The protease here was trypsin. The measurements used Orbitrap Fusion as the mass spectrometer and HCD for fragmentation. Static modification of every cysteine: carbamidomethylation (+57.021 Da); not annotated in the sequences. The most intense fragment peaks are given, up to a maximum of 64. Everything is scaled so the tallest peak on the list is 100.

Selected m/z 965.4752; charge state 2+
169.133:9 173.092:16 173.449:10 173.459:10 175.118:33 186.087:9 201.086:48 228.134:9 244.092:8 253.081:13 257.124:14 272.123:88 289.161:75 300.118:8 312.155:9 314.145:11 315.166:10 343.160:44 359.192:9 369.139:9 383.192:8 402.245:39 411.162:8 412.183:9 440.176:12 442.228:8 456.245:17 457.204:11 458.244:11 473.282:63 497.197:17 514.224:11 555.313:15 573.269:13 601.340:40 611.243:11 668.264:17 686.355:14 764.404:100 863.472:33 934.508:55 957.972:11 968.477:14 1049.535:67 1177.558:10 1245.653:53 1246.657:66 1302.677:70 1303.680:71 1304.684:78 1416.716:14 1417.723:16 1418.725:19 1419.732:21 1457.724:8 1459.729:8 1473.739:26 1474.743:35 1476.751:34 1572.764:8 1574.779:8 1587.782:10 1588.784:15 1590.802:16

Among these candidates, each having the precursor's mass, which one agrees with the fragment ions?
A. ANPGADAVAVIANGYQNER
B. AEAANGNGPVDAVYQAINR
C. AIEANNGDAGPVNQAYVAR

Answer: B, AEAANGNGPVDAVYQAINR. Matching the b and y ions to the spectrum gives 3 for A, 19 for B and 1 for C.

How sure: 0.99
Labelled peaks: 175.118: y1 +R; 289.161: y2 +N; 402.245: y3 +I; 473.282: y4 +A; 601.340: y5 +Q; 764.404: y6 +Y; 863.472: y7 +V; 934.508: y8 +A; 1049.535: y9 +D; 1245.653: y11 +PV; 1302.677: y12 +G; 1416.716: y13 +N; 1473.739: y14 +G; 1587.782: y15 +N; 201.086: b2 +AE; 272.123: b3 +A; 343.160: b4 +A; 457.204: b5 +N; 514.224: b6 +G; 440.176: b5-NH3; 497.197: b6-NH3; 611.243: b7-NH3; 668.264: b8-NH3; 173.092: a2; 315.166: a4; 186.087: internal AN; 228.134: internal IN; 257.124: internal AAN; 312.155: internal PVD; 314.145: internal AANG; 383.192: internal PVDA; 1246.657: y11 13C; 1303.680: y12 13C; 1304.684: y12 13C2; 1417.723: y13 13C; 1418.725: y13 13C2; 1419.732: y13 13C3; 1474.743: y14 13C; 1588.784: y15 13C